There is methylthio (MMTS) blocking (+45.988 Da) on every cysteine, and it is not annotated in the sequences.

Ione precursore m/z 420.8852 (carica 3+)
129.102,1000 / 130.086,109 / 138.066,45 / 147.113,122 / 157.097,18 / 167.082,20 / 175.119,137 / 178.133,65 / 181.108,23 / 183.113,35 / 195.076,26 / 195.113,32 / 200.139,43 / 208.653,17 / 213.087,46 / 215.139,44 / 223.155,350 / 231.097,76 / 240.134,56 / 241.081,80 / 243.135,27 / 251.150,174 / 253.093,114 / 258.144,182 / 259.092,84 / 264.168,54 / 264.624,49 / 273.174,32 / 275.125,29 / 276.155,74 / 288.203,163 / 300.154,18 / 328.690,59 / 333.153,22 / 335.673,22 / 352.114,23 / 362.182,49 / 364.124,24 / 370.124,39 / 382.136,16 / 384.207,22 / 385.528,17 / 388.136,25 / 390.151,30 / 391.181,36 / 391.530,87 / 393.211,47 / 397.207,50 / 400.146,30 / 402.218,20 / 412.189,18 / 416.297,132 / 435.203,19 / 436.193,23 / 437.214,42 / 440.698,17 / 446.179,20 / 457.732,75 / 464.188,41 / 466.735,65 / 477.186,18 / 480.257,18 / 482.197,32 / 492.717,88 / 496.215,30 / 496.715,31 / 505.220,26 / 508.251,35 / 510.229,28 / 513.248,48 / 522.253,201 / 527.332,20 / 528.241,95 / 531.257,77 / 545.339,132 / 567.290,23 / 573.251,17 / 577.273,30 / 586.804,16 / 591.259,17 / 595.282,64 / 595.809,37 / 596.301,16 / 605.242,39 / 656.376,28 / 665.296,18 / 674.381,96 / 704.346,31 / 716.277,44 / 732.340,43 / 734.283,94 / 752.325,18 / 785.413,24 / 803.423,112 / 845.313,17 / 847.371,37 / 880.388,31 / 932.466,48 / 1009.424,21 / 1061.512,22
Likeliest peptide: AKEEEEEKIR
Confidence: low
Alternatives: AKEEEEEKLR (low)
Measured neutral mass: 1259.634 Da
Peak identities for the leading candidate:
175.119,y1
183.113,b2-NH3
200.139,b2
208.653,y3++
264.168,y4-H2O++
273.174,y4++
288.203,y2
328.690,y5-H2O++
370.124,EEE-H2O internal
388.136,EEE internal
393.211,y6-H2O++
397.207,y9+++
402.218,y6++
416.297,y3
457.732,y7-H2O++
466.735,y7++
522.253,y8-H2O++
527.332,y4-H2O
531.257,y8++
545.339,y4
656.376,y5-H2O
674.381,y5
785.413,y6-H2O
803.423,y6
932.466,y7
1061.512,y8

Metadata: The biological material was derived from Marchantia polymorpha. Protease for the digest: trypsin. Spectra from Orbitrap Exploris 480, fragmentation method HCD.